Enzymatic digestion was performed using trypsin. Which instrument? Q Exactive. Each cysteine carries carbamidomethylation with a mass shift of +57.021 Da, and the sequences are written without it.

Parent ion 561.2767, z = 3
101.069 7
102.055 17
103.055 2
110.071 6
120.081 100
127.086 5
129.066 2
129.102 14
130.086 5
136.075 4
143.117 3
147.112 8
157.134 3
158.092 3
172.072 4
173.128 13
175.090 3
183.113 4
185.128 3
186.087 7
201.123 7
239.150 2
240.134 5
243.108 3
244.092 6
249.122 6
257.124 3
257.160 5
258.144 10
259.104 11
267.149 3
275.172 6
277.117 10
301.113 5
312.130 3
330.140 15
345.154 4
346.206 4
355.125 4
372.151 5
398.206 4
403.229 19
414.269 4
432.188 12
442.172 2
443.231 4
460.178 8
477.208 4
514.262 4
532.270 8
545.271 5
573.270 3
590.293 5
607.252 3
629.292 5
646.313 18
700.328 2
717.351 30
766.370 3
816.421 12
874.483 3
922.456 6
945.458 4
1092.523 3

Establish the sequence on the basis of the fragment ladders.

The precursor at m/z 561.2767 with charge 3+ has a neutral mass of 1680.808 Da.

With water plus a proton (19.018) as the starting point, the y ladder from the C-terminus reads:
y1 147.112: +128.094 = K
y2 275.172: +128.060 = Q
y3 346.206: +71.034 = A
y4 403.229: +57.023 = G
y5 532.270: +129.041 = E
y6 646.313: +114.043 = N
y7 717.351: +71.038 = A
y8 816.421: +99.070 = V
y9 945.458: +129.037 = E
y10 1092.523: +147.065 = F
Mass difference, last y ion to MH+: 589.29 = a gap (residues unknown)

The b ions, taken from the N-terminus, build up from a proton (1.007):
b2 201.123: +200.116 = maybe L/I + S, or T + V; order not shown
b3 258.144: +57.021 = G
b5 443.231: +185.087 = maybe A + N, or G + Q; order not shown
b6 590.293: +147.062 = F

So far the sequence reads [gap 200.116]G[gap 185.087]FFEVANEGAQK, with masses in place of the unread parts.

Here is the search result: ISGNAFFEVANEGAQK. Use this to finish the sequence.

The gap of 200.116 is IS, calculated 200.116.
The gap of 185.087 is NA, calculated 185.080.
The peptide's calculated mass is 1680.811 Da.

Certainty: 99%
Labelled peaks: 101.069 immonium Q, 102.055 immonium E, 120.081 immonium F, 129.066 internal GA, 129.102 y(1)-H2O, 130.086 y(1)-NH3, 147.112 y(1), 158.092 internal NA-CO, 172.072 internal GN, 173.128 a(2), 183.113 b(2)-H2O, 186.087 internal NA, 201.123 b(2), 240.134 b(3)-H2O, 243.108 internal GNA, 244.092 internal NE, 249.122 internal FE-CO, 257.124 internal GAQ, 257.160 y(2)-H2O, 258.144 b(3), 259.104 internal SGN, 275.172 y(2), 277.117 internal FE, 301.113 internal NEG, 330.140 internal SGNA, 346.206 y(3), 372.151 internal ANEG, 403.229 y(4), 443.231 b(5), 514.262 y(5)-H2O, 532.270 y(5), 573.270 b(6)-NH3, 590.293 b(6), 629.292 y(6)-NH3, 646.313 y(6), 700.328 y(7)-NH3, 717.351 y(7), 816.421 y(8), 945.458 y(9), 1092.523 y(10)